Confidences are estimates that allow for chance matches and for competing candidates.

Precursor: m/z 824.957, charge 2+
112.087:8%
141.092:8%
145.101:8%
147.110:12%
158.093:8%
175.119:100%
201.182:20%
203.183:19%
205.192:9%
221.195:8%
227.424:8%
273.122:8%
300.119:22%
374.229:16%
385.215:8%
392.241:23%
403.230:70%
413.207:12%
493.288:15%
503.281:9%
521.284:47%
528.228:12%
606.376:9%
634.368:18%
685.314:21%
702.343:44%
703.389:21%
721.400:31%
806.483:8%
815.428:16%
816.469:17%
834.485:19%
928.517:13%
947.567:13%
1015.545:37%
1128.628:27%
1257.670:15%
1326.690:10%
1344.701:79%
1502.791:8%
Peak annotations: 175.12 -> y1, 403.23 -> y3, 521.28 -> b2, 702.34 -> y6, 1015.55 -> y9, 721.40 -> b4, 1128.63 -> y10, 392.24 -> b1, 300.12 -> int. PSD, 685.31 -> y6-NH3, 703.39 -> b4-H2O, 834.49 -> b5, 634.37 -> b3, 816.47 -> b5-H2O, 815.43 -> y7, 1257.67 -> y11, 493.29 -> a2, 947.57 -> b6, 928.52 -> y8, 528.23 -> int. PSDID, 503.28 -> b2-H2O, 606.38 -> a3, 273.12 -> y2-NH3, 112.09 -> R-NH3 immonium, 385.22 -> y3-H2O, 158.09 -> y1-NH3
Interpretation: (itraq8)-SEISLLPSDIDR
Match confidence: very high
Elemental formula: C64[13C]7H121N18[15N]O25 | Calculated monoisotopic mass: 1647.8986 Da | Cleavages seen: 8 of 11 | Observed mass: 1647.899 Da

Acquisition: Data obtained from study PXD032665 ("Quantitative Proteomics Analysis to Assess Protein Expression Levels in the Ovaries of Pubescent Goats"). Sample species: Capra hircus. Conditions of this sample: strain: Anhui white goat; material: ovary; itraq mix: prepubertal and pubertal ovaries. Protein cleavage by trypsin. These spectra were measured on Q Exactive HF.